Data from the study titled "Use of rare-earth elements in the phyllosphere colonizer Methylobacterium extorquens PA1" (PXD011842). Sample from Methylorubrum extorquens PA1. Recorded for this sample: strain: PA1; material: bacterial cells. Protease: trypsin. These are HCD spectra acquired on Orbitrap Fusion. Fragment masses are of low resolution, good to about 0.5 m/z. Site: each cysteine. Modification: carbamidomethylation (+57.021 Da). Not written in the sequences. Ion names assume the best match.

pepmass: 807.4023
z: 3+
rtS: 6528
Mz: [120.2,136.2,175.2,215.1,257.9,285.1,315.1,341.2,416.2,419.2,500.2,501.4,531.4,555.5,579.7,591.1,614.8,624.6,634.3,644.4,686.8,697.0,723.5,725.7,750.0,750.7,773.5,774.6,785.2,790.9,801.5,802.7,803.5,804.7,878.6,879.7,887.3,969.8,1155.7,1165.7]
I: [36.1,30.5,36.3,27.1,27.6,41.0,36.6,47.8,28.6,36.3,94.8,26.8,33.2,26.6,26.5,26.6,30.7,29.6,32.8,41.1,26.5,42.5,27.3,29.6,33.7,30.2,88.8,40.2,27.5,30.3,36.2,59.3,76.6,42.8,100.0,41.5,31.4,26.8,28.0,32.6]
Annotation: 175.2 y1 | 878.6 y8 | 1165.7 y11 | 315.1 b3 | 500.2 b5 | 801.5 precursor-H2O³⁺ | 136.2 imm Y | 501.4 b5 iso1 | 879.7 y8 iso1
Best match: [+43.0058]-DVGQGMGPALNTASSLGAYILADR (very weak, 35%)